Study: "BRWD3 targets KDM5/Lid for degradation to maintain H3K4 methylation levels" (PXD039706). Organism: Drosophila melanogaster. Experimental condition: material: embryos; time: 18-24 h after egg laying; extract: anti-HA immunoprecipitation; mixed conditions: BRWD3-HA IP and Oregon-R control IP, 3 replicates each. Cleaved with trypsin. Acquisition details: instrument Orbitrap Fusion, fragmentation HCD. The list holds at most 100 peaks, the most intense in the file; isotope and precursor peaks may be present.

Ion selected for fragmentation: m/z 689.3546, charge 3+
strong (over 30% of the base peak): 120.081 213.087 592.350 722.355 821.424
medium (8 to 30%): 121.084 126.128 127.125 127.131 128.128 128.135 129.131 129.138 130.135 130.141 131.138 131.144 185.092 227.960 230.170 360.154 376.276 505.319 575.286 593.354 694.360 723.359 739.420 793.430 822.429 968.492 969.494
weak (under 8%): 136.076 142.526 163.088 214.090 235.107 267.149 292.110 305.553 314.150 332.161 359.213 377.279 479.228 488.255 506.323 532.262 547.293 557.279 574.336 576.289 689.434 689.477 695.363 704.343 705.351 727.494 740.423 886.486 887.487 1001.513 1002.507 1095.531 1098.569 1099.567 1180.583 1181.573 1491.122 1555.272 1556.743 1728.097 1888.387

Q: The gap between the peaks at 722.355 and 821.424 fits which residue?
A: Spacing 99.069 -> valine (V), residue mass 99.068.

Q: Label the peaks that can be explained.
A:
- 120.081: imm. F
- 121.084: imm. F M+1
- 126.128: tag reporter
- 127.125: tag reporter
- 127.131: tag reporter
- 128.128: tag reporter
- 128.135: tag reporter
- 129.131: tag reporter
- 129.138: tag reporter
- 130.135: tag reporter
- 130.141: tag reporter
- 131.138: tag reporter
- 131.144: tag reporter
- 185.092: internal-PD-CO
- 213.087: internal-PD
- 214.090: internal-PD M+1
- 230.170: intact tag
- 235.107: internal-SF
- 359.213: b1
- 360.154: internal-FPD
- 376.276: y1
- 377.279: y1 M+1
- 488.255: b2
- 505.319: y2
- 506.323: y2 M+1
- 547.293: a3
- 557.279: b3-H2O
- 574.336: y3-H2O
- 575.286: b3
- 576.289: b3 M+1
- 592.350: y3
- 593.354: y3 M+1
- 694.360: a4
- 695.363: a4 M+1
- 704.343: b4-H2O
- 705.351: b4-H2O M+1
- 722.355: b4
- 723.359: b4 M+1
- 739.420: y4
- 740.423: y4 M+1
- 793.430: a5
- 821.424: b5
- 822.429: b5 M+1
- 886.486: y5
- 887.487: y5 M+1
- 968.492: b6
- 969.494: b6 M+1
- 1001.513: y6
- 1002.507: y6 M+1
- 1098.569: y7
- 1099.567: y7 M+1

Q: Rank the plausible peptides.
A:
* (+229.16)-EESFVFPDFFSEK(+229.16), probability 99%